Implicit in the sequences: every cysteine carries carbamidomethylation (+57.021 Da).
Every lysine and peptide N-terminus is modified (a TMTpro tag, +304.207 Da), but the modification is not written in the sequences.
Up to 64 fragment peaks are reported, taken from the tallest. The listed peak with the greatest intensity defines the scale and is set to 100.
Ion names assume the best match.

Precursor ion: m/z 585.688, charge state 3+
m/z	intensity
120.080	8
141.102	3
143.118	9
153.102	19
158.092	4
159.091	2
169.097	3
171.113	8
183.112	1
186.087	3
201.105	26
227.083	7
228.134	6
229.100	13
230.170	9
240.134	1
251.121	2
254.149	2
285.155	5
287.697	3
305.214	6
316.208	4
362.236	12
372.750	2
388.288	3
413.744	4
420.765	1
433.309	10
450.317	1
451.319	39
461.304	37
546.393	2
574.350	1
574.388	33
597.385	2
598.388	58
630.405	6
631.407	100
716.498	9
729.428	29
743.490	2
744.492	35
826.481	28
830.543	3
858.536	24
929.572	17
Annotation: 451.319 [y_1+] | 598.388 [y_2+] | 729.428 [y_3+] | 826.481 [y_4+] | 413.744 [y_4++] | 362.236 [b_1+] | 461.304 [b_2+] | 574.388 [b_3+] | 631.407 [b_4+] | 744.492 [b_5+] | 858.536 [b_6+] | 929.572 [b_7+] | 433.309 [a_2+] | 546.393 [a_3+] | 716.498 [a_5+] | 830.543 [a_6+] | 141.102 [int. AP-CO] | 143.118 [int. LG-CO] | 158.092 [int. NA-CO] | 169.097 [int. AP] | 171.113 [int. LG] | 186.087 [int. NA] | 201.105 [int. PM-CO] | 228.134 [int. LN] | 229.100 [int. PM] | 285.155 [int. GLN] | 120.080 [imm(F)] | 305.214 [cleaved tag]
Peptide: GVLGLNAPMFK
Chance of being right: 99%
PTMs: only the fixed ones
Formula: C69[13C]14H137N15[15N]4O19S
Theoretical neutral mass: 1754.0410 Da
Explained intensity: 89%
Backbone bonds with an ion: 10 of 10
Stretches of unproven order: none

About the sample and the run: The protease here was trypsin. Which instrument? Orbitrap Exploris 480. Charge deconvolution was applied to those fragments whose charge was readable.